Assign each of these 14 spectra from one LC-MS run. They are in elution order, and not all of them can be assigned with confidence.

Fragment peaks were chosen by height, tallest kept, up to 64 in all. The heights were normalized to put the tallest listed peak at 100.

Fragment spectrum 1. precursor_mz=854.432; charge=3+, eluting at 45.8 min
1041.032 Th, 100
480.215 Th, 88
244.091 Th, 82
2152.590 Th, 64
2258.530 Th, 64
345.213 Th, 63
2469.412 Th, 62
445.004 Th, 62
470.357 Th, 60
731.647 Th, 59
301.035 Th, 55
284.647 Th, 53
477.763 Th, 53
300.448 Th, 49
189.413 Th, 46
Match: NEVHPFASIGGPPQHLGYKGEPTK at M+1
Posterior probability: 60%
Other contenders: something unlisted [40%]
Fragment assignments: 244.09 [b2]; 345.21 [y3]; 480.22 [b4]; 1041.03 [y20^2]

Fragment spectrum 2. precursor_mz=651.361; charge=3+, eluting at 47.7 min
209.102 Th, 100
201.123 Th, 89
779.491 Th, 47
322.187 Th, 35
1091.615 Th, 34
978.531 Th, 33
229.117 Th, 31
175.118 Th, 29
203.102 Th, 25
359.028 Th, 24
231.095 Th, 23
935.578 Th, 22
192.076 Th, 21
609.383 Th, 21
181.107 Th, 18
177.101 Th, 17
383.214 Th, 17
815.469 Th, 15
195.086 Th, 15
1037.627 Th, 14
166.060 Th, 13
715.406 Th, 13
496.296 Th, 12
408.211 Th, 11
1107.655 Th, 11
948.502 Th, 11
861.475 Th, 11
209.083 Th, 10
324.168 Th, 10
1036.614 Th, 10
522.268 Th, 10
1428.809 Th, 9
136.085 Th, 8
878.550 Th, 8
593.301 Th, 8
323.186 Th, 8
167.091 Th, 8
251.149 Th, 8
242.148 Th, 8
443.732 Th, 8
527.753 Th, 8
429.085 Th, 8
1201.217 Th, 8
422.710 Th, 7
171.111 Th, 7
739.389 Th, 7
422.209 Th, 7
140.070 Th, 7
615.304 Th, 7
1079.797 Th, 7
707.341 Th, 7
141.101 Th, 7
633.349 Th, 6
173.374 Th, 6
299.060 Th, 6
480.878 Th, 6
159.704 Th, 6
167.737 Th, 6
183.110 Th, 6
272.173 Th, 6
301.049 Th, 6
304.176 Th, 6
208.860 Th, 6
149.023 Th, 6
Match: DIVGHPSHATGVGLLLHAR at M+2
Posterior probability: 99%
Modified residues: none
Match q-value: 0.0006
Fragment assignments: 175.12 [y1]; 201.12 [a2]; 229.12 [b2]; 322.19 [LHA internal]; 383.21 [y3]; 422.21 [b8^2]; 422.71 [b8^2+i]; 496.30 [y4]; 522.27 [b5]; 527.75 [b11-H2O^2]; 609.38 [y5]; 779.49 [y7]; 861.48 [y17^2]; 878.55 [y8]; 935.58 [y9]; 1036.61 [y10]; 1107.66 [y11]; 1428.81 [y14]

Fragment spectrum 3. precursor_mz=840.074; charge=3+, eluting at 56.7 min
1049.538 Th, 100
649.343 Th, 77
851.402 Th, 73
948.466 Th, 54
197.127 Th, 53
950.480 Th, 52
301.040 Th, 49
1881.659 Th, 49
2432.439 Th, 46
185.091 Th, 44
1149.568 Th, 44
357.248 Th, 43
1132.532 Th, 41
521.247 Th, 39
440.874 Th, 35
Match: SPYPVIHLMSDQQAVSDKGGTMR at M+1
Posterior probability: 85%
Other contenders: something unlisted [15%]
Modified residues: none
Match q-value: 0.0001
Fragment assignments: 185.09 [b2]; 197.13 [PV internal]; 521.25 [y5]; 649.34 [y6]; 851.40 [y8]; 950.48 [y9]; 1132.53 [y11-NH3]; 1149.57 [y11]

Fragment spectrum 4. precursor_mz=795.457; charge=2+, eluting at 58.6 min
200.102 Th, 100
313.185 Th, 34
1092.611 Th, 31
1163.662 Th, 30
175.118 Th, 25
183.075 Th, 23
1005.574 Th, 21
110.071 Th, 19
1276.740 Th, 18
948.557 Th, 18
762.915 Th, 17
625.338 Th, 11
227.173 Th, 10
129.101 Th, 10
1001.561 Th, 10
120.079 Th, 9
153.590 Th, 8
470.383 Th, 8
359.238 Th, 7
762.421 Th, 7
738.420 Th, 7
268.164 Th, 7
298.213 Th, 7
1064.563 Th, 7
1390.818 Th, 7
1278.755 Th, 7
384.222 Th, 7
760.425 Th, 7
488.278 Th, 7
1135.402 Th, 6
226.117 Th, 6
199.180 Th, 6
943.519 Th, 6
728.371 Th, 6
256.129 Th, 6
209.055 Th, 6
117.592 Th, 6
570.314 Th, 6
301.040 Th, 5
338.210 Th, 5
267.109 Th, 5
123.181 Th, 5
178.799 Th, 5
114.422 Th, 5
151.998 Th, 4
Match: AQILASGPLIHEALR at M+1
Posterior probability: 99%
Modified residues: none
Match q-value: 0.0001
Fragment assignments: 110.07 [immonium H]; 175.12 [y1]; 183.08 [b2-NH3]; 199.18 [IL-CO internal]; 200.10 [b2]; 227.17 [IL internal]; 267.11 [HE internal]; 268.16 [GPL internal]; 298.21 [ILA internal]; 313.19 [b3]; 359.24 [y3]; 488.28 [y4]; 625.34 [y5]; 948.56 [y8]; 1005.57 [y9]; 1092.61 [y10]; 1276.74 [y12]

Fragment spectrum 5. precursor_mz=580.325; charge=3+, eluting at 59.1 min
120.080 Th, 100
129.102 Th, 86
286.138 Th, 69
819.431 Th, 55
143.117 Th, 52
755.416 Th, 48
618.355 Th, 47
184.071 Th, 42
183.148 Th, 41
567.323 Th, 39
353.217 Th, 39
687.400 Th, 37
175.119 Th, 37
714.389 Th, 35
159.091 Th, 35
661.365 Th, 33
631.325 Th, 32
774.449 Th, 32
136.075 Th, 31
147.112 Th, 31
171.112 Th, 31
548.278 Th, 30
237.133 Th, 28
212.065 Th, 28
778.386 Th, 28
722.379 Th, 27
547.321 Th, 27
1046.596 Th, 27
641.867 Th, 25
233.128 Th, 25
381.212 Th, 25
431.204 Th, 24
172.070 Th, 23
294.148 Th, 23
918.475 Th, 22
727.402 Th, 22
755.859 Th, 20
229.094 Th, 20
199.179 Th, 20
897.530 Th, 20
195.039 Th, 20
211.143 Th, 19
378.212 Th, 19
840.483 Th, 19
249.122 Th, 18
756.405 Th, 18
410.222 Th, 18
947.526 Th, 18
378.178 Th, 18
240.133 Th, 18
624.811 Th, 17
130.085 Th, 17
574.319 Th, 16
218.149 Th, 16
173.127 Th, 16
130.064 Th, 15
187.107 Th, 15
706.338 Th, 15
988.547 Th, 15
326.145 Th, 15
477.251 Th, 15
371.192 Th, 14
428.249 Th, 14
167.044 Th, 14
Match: [+43.0058]-AGATIHVVKPGETLFR
Posterior probability: 35%
Other contenders: something unlisted [65%]
Fragment assignments: 120.08 [immonium F]; 172.07 [b2]; 175.12 [y1]; 326.15 [b4-H2O]; 410.22 [y7^2]; 574.32 [prec-H2O^3]; 641.87 [y11^2]; 722.38 [y6]; 819.43 [y7]; 947.53 [y8]; 1046.60 [y9]

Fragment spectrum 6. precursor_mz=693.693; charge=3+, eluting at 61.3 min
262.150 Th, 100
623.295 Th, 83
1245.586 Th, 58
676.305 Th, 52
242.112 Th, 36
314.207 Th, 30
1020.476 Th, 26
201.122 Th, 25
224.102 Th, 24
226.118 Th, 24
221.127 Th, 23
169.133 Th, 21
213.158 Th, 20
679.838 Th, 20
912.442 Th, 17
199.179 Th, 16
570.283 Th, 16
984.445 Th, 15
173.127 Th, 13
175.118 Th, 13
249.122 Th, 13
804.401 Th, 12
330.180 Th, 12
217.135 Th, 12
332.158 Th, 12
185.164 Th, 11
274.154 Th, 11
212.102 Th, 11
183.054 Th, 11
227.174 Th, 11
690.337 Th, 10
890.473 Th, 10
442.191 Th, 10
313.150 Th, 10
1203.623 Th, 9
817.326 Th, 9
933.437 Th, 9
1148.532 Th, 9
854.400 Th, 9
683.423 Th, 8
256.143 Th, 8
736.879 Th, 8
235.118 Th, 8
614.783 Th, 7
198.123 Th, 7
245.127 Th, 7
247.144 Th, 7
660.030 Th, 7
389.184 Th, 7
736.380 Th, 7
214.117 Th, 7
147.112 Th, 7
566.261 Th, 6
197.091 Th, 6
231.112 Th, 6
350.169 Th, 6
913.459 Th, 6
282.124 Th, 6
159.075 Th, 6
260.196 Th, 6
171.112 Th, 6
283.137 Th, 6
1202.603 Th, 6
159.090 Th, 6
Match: GTTFTVLLPQSEKPMADSR at M+1
Posterior probability: 99%
Modified residues: none
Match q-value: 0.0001
Fragment assignments: 159.08 [b2]; 173.13 [TV-CO internal]; 175.12 [y1]; 185.16 [VL-CO internal]; 198.12 [PQ-CO internal]; 199.18 [LL-CO internal]; 201.12 [TV internal]; 213.16 [VL internal]; 221.13 [TF-CO internal]; 226.12 [PQ internal]; 227.17 [LL internal]; 231.11 [TF-H2O internal]; 242.11 [b3-H2O]; 249.12 [TF internal]; 262.15 [y2]; 313.15 [PQS internal]; 314.21 [TVL internal]; 332.16 [TTF-H2O internal]; 350.17 [TTF internal]; 389.18 [b4-H2O]; 442.19 [PQSE internal]; 566.26 [y10-NH3^2]; 570.28 [PQSEK internal]; 614.78 [y11-NH3^2]; 623.30 [y11^2]; 676.31 [y6]; 679.84 [y12^2]; 736.38 [y13^2]; 736.88 [y13^2+i]; 804.40 [y7]; 933.44 [y8]; 1020.48 [y9]; 1148.53 [y10]; 1245.59 [y11]

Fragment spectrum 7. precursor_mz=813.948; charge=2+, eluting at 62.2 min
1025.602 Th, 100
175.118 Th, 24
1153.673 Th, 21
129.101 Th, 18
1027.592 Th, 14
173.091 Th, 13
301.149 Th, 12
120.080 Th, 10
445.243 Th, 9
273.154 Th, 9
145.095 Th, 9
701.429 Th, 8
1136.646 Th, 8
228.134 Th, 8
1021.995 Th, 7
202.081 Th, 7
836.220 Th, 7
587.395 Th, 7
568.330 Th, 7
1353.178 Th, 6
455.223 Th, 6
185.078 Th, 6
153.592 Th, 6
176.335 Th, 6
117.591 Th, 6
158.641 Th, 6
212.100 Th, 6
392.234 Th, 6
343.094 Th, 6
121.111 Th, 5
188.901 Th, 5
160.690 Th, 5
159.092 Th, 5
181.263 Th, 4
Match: TASGGVQPNLNLSLVR at M+1
Posterior probability: 90%
Modified residues: none
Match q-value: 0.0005
Fragment assignments: 145.10 [a2]; 173.09 [b2]; 175.12 [y1]; 202.08 [SGG internal]; 212.10 [PN internal]; 228.13 [VQ internal]; 301.15 [SGGV internal]; 455.22 [b6-H2O]; 568.33 [y10-H2O^2]; 587.40 [y5]; 701.43 [y6]; 1025.60 [y9]; 1136.65 [y10-NH3]; 1153.67 [y10]

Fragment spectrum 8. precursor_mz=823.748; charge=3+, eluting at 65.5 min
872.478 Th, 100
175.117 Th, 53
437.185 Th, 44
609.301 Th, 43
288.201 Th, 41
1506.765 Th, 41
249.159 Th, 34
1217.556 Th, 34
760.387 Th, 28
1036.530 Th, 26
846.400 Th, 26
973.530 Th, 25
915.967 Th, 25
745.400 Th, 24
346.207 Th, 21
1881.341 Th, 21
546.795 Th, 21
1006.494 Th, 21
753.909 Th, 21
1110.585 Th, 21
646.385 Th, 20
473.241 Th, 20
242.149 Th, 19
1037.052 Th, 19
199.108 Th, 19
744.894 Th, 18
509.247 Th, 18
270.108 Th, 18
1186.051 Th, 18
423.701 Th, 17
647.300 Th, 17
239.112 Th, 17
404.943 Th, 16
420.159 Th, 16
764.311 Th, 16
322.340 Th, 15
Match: LYC[+57.0215]LQFHPEVAHTPEGSTILR at M+1
Posterior probability: 90%
Modified residues: carbamidomethylation on C3
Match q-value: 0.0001
Fragment assignments: 175.12 [y1]; 199.11 [TP internal]; 239.11 [HT internal]; 242.15 [LQ internal]; 249.16 [a2]; 288.20 [y2]; 437.19 [b3]; 546.80 [y10-H2O^2]; 646.39 [y6]; 744.89 [y14-H2O^2]; 745.40 [y14-NH3^2]; 753.91 [y14^2]; 872.48 [y8]; 973.53 [y9]; 1110.59 [y10]; 1506.77 [y14]

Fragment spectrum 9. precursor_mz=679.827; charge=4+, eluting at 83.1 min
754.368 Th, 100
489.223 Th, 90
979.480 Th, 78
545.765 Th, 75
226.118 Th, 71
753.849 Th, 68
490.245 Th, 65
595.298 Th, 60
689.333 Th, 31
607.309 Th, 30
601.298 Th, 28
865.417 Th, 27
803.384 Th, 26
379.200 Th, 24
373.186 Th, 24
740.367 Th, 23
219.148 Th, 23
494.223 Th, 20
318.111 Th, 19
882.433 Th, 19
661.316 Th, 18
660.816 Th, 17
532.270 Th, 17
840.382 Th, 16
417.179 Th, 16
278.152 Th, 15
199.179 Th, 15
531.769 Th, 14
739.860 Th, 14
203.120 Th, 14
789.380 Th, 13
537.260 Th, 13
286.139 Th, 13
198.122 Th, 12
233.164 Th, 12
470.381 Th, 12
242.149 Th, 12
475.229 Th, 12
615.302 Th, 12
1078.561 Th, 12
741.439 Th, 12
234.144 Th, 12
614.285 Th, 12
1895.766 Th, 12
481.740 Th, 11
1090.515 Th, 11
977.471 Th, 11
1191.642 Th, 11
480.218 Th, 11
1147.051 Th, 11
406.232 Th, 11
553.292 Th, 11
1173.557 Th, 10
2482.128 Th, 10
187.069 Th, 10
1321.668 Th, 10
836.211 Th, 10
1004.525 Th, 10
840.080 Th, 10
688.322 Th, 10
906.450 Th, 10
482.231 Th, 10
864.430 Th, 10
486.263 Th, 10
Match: GQGGKDAPEHLVMGEVMPQFLDTMK at M+1
Posterior probability: 99%
Modified residues: none
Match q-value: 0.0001
Fragment assignments: 187.07 [DA internal]; 198.12 [PQ-CO internal]; 226.12 [PQ internal]; 278.15 [y2]; 286.14 [GEV internal]; 318.11 [MGE internal]; 373.19 [PQF internal]; 379.20 [y3]; 417.18 [VMGE internal]; 480.22 [b10-H2O^2]; 481.74 [y8-NH3^2]; 489.22 [b10^2]; 490.25 [y8^2]; 494.22 [y4]; 537.26 [b11-NH3^2]; 545.77 [b11^2]; 595.30 [b12^2]; 601.30 [PQFLD internal]; 607.31 [y5]; 614.29 [b7]; 660.82 [b13^2]; 661.32 [y11-NH3^2]; 689.33 [b14^2]; 753.85 [b15^2]; 754.37 [y6]; 803.38 [b16^2]; 840.38 [b9]; 864.43 [y7-H2O]; 865.42 [y7-NH3]; 882.43 [y7]; 979.48 [y8]; 1090.52 [b11]

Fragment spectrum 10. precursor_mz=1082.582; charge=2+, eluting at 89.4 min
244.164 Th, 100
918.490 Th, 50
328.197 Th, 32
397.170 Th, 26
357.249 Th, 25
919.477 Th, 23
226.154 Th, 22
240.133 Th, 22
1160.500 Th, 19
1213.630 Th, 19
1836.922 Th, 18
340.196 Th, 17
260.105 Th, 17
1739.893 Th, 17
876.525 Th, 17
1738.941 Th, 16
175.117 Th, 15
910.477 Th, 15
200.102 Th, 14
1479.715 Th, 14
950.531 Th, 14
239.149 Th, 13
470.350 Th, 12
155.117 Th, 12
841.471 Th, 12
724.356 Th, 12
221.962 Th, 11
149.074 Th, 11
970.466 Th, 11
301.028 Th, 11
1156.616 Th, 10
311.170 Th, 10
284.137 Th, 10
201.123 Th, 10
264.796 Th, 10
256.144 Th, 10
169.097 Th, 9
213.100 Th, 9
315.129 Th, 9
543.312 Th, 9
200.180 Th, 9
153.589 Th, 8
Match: KQAPPSDLLGDLSGLQADLPK at M+1
Posterior probability: 90%
Modified residues: none
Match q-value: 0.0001
Fragment assignments: 169.10 [AP internal]; 200.10 [QA internal]; 201.12 [LS internal]; 226.15 [y2-H2O]; 239.15 [b2-H2O]; 240.13 [b2-NH3]; 244.16 [y2]; 311.17 [b3-NH3]; 315.13 [QAD internal]; 328.20 [b3]; 357.25 [y3]; 397.17 [PPSD internal]; 543.31 [y5]; 724.36 [b7]; 841.47 [y8]; 918.49 [y18^2]; 950.53 [b9]; 1156.62 [y11]; 1213.63 [y12]; 1738.94 [y17]

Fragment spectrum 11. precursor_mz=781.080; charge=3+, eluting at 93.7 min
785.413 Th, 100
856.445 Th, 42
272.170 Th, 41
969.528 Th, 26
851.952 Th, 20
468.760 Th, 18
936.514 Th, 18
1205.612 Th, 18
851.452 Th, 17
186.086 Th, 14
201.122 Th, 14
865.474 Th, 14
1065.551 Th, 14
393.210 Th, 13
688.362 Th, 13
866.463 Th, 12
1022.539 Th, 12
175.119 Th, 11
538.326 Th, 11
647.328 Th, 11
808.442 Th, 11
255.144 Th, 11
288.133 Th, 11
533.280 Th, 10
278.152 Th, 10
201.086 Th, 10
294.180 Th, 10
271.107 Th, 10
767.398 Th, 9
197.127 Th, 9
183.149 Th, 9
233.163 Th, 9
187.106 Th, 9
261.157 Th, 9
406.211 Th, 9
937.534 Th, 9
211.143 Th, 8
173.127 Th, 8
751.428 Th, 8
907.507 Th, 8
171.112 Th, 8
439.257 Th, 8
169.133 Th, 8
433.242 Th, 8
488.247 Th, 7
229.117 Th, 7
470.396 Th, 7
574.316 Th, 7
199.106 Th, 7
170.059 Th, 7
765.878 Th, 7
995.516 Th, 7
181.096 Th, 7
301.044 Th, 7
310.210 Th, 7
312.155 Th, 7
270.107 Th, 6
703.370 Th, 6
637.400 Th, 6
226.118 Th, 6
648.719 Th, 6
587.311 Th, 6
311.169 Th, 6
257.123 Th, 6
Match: VPLLDVNNAEASFLAPTVSEPR at M+2
Posterior probability: 98%
Modified residues: none
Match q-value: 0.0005
Fragment assignments: 169.13 [a2]; 171.11 [PT-CO internal]; 173.13 [TV-CO internal]; 175.12 [y1]; 181.10 [PT-H2O internal]; 183.15 [PL-CO internal]; 186.09 [NA internal]; 187.11 [VS internal]; 197.13 [b2]; 199.11 [PT internal]; 201.09 [AE internal]; 201.12 [TV internal]; 211.14 [PL internal]; 229.12 [LD internal]; 233.16 [FL-CO internal]; 255.14 [y2-NH3]; 261.16 [FL internal]; 272.17 [y2]; 310.21 [b3]; 393.21 [y7^2]; 488.25 [y4]; 538.33 [b5]; 587.31 [y5]; 637.40 [b6]; 688.36 [y6]; 751.43 [b7]; 767.40 [y7-H2O]; 785.41 [y7]; 856.45 [y8]; 865.47 [b8]; 936.51 [b9]; 969.53 [y9]; 1065.55 [b10]; 1205.61 [b12-H2O]

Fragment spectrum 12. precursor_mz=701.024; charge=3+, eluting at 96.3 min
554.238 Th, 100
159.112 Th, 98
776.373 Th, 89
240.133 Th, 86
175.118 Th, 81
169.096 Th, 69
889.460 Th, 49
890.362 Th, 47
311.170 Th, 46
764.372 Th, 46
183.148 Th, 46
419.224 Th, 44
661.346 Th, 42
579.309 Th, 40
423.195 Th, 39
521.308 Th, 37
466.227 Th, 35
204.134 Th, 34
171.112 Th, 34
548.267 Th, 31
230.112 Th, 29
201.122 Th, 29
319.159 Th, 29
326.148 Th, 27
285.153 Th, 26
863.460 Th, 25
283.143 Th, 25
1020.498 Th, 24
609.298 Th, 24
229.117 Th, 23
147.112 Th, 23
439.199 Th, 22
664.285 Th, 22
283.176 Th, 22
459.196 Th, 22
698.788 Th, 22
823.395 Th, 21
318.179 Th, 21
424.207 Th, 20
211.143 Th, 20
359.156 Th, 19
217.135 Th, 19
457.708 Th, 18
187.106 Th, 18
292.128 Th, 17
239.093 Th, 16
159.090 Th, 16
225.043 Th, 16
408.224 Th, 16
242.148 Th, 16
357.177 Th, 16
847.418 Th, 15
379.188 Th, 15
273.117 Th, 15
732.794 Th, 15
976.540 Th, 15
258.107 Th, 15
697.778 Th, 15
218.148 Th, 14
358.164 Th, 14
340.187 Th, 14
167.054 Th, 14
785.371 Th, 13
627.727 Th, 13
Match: HGVEMPITQEINAVLFDGK at M+3
Posterior probability: 95%
Modified residues: none
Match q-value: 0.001
Fragment assignments: 147.11 [y1]; 187.11 [y2-NH3]; 204.13 [y2]; 285.15 [NAV internal]; 319.16 [y3]; 326.15 [b6^2]; 357.18 [EIN internal]; 359.16 [TQE internal]; 423.20 [b4]; 424.21 [b8-H2O^2]; 466.23 [y4]; 554.24 [b5]; 579.31 [y5]; 609.30 [b11-H2O^2]; 661.35 [y6-NH3]; 764.37 [b7]; 847.42 [b8-H2O]; 863.46 [y8]; 976.54 [y9]

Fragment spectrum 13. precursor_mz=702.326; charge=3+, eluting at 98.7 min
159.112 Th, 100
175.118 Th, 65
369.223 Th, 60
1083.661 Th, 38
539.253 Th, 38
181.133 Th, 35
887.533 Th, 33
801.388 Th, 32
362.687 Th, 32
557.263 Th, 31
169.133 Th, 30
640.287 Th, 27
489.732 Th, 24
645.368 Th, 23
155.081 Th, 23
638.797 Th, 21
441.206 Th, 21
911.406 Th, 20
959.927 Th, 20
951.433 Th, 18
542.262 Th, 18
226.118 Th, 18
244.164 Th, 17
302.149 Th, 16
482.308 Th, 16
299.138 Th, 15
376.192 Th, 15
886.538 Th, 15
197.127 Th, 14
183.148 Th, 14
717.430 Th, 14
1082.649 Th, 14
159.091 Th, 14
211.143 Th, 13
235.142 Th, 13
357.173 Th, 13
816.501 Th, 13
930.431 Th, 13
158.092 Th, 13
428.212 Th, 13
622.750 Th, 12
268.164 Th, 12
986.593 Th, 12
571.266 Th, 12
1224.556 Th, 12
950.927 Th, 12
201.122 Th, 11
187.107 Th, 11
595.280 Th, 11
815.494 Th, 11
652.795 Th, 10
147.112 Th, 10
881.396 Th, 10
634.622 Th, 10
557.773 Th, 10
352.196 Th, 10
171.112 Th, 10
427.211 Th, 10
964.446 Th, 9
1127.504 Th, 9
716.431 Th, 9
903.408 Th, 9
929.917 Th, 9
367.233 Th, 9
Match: SVPGFLIEPYYVYYSNR + a calcium ion in place of two protons (+37.947 Da) (site open)
Posterior probability: 90%
Fragment assignments: 158.09 [y1-NH3]; 159.11 [a2]; 175.12 [y1]; 187.11 [b2]; 302.15 [PGF internal]; 376.19 [y3]; 539.25 [y4]; 640.29 [y15^3]; 801.39 [y6]; 881.40 [b8]; 911.41 [y14^2]; 950.93 [y15-H2O^2]; 951.43 [y15-NH3^2]; 959.93 [y15^2]; 964.45 [y7]; 1127.50 [y8]; 1224.56 [y9]

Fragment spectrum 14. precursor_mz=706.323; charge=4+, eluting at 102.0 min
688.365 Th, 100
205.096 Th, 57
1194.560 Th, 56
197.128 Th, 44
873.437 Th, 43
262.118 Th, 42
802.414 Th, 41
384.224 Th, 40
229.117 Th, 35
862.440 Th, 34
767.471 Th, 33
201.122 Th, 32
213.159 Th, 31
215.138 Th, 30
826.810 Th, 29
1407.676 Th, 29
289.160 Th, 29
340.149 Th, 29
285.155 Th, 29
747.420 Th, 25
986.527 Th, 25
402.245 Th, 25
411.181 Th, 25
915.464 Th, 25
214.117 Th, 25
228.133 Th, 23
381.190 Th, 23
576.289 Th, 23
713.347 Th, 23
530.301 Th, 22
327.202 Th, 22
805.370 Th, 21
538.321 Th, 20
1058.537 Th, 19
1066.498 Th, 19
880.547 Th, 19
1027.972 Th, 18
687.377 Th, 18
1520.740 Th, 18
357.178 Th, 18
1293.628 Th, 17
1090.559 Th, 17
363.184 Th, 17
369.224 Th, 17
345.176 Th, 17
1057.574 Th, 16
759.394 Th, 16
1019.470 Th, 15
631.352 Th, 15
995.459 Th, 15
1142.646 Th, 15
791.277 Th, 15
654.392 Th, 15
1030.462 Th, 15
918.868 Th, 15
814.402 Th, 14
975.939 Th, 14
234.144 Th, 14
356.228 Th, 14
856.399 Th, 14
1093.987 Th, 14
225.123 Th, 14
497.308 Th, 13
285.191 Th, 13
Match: GFGFVEMSSDSEAQAAIAALNGTQLGGR with a calcium ion in place of two protons (+37.947 Da) (unlocalised)
Posterior probability: 40%
Other contenders: something unlisted [60%]
Fragment assignments: 205.10 [b2]; 228.13 [LGG internal]; 262.12 [b3]; 285.16 [LNG internal]; 289.16 [y3]; 327.20 [AAIA internal]; 384.22 [QAAI internal]; 402.25 [y4]; 530.30 [y5]; 631.35 [y6]; 688.37 [y7]; 802.41 [y8]; 975.94 [y20-NH3^2]; 986.53 [y10]; 1027.97 [y21^2]; 1057.57 [y11]

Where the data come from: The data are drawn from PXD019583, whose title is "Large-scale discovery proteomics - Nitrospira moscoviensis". The sample was sourced from Nitrospira moscoviensis. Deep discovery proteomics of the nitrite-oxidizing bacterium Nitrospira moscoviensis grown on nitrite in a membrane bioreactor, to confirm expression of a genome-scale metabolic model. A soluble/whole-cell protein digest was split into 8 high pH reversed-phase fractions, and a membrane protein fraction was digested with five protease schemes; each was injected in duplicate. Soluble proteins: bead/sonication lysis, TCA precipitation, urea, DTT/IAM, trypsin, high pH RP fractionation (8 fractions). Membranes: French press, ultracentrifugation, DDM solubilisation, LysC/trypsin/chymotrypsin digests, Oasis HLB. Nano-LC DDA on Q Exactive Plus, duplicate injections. Conditions of this sample: run type: fraction series; strain: M-1; genome: NZ_CP011801.1; material: cells; medium: NOB mineral salts medium with nitrite; setting: membrane bioreactor, steady state; extract: soluble protein fraction, high pH reversed-phase fractionated; fraction: high pH fraction 6. Proteolysis: trypsin.